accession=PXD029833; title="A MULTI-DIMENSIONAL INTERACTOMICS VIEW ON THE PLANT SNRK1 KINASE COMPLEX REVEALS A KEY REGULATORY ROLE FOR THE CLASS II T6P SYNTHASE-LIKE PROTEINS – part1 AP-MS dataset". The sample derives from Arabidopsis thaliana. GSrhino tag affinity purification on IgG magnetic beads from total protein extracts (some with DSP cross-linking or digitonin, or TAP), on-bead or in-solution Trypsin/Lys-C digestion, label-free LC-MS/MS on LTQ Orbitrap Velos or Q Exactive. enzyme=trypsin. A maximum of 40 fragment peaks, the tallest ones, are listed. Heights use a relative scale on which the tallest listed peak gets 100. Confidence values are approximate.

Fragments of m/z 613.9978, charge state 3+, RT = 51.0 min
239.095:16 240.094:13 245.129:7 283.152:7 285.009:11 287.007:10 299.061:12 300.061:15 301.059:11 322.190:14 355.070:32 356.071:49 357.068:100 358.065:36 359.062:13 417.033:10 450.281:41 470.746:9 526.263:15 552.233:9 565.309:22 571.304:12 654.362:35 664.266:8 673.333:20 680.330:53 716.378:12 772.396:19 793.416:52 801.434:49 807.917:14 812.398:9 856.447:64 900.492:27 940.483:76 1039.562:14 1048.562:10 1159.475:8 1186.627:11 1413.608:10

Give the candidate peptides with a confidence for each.
#1 KPPSPFFVFLDDFRK: secure

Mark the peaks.
y3 +FRK 450.281; y4 +D 565.309; y5 +D 680.330; y6 +L 793.416; y7 +F 940.483; y7++ 470.746; y8 +V 1039.562; y9 +F 1186.627; y13++ 807.917; y14++ +P 856.447; b6 654.362; b7 +F 801.434; b8 +V 900.492; int PF 245.129; int PPSPF 526.263; int PPSPFF 673.333

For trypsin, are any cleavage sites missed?
The chain stayed uncut after R14, which makes 1.

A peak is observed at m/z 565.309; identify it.
It is y4 at m/z 565.309: the last 4 residues (DFRK), charge 1+.

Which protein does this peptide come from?
High mobility group B protein 5 (HMGB5, O49597), residues 36 to 50 (shared; other genes: 1).